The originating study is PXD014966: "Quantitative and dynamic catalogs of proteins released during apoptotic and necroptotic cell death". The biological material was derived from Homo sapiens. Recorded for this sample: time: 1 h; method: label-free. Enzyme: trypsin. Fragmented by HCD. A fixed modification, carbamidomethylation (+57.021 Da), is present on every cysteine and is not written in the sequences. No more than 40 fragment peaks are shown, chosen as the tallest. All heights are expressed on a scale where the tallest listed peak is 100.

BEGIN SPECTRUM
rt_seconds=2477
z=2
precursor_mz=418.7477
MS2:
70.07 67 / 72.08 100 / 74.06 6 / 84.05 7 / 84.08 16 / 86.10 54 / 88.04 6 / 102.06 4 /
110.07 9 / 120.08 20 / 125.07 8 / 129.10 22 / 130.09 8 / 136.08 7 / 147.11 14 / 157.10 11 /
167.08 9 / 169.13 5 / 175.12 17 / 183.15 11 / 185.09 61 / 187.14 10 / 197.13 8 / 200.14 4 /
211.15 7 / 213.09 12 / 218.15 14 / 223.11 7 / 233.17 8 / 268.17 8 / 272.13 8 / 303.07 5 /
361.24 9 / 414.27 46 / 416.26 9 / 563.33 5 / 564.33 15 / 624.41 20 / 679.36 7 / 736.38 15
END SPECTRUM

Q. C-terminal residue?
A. K, lysine.

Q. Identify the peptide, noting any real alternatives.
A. DPPIPVAK, secure, 99%

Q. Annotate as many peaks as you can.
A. y1+ (147.11), y2+ (218.15), y4+ (414.27), y6+ (624.41), y7++ (361.24), b2+ (213.09), y1-H2O+ (129.10), y1-NH3+ (130.09), y2-H2O+ (200.14), a1+ (88.04), a2+ (185.09), int PV-CO (169.13), int PI-CO (183.15), int PV (197.13), int PI (211.15), int PVA (268.17), P immonium (70.07), V immonium (72.08), K-NH3 immonium (84.08), L/I immonium (86.10)

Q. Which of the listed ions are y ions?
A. y1, y2, y4, y6 and y7.

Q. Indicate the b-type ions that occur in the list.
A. b2.

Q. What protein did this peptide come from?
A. Protein disulfide-isomerase A4 (PDIA4, P13667), residues 112 to 119.

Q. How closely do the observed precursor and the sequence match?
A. The m/z calculates to 418.7475, so the error is +0.6 ppm.